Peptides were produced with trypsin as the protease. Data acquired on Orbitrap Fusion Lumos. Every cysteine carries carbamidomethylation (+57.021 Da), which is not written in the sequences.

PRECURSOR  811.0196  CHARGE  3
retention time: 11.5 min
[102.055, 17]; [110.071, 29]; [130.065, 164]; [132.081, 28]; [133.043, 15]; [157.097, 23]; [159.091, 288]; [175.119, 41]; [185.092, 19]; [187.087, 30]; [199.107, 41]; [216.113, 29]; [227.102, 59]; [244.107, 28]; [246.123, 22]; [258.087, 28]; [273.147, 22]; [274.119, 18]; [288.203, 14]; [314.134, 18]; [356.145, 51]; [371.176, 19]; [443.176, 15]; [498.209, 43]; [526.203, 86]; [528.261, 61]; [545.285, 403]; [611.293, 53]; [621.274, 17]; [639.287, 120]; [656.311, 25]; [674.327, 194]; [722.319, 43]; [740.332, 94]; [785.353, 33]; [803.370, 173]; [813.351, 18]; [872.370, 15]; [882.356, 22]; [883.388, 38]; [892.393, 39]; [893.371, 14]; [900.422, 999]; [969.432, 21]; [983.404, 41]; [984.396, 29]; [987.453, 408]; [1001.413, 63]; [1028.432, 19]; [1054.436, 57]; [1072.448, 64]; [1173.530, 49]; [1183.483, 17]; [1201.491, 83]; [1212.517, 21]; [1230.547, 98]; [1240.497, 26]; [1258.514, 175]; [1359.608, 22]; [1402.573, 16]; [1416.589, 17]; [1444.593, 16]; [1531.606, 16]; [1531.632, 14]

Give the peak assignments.
y(1) +R = 175.119 | y(2) +L = 288.203 | y(4) +PC = 545.285 | y(4)^2 = 273.147 | y(5) +E = 674.327 | y(6) +E = 803.370 | y(7) +P = 900.422 | y(8) +S = 987.453 | y(9) +W = 1173.530 | y(10) +G = 1230.547 | y(11) +E = 1359.608 | b(2) +SW = 274.119 | b(4) +DH = 526.203 | b(5) +L = 639.287 | b(6) +T = 740.332 | b(8) +CT = 1001.413 | b(9) +A = 1072.448 | b(10) +E = 1201.491 | b(11) +G = 1258.514 | b(12) +W = 1444.593 | b(13) +S = 1531.632 | y(4)-NH3 = 528.261 | y(5)-H2O = 656.311 | y(6)-H2O = 785.353 | y(7)-NH3 = 883.388 | b(5)-H2O = 621.274 | b(6)-H2O = 722.319 | b(7)-H2O = 882.356 | b(8)-H2O = 983.404 | b(9)-H2O = 1054.436 | b(10)-H2O = 1183.483 | b(11)-H2O = 1240.497 | a(2) = 246.123 | a(4) = 498.209 | a(5) = 611.293 | a(12) = 1416.589 | internal-SP-CO = 157.097 | internal-SP = 185.092 | internal-PE-CO = 199.107 | internal-GW-CO = 216.113 | internal-PE = 227.102 | internal-GW = 244.107 | internal-SPE = 314.134 | internal-PEE = 356.145 | internal-PCL = 371.176 | internal-SPEE = 443.176 | imm E = 102.055 | imm H = 110.071 | imm C(cam) = 133.043 | imm W = 159.091

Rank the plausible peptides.
SWDHLTCTAEGWSPEEPCLR
Match confidence: very high, 99%

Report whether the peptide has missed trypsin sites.
Zero.

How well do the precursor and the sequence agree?
Calculated m/z 811.0196 implies an error of 0.0 ppm.

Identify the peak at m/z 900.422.
The ion observed at m/z 900.422 is y(7). It represents the last 7 residues (PEEPCLR), charge 1+.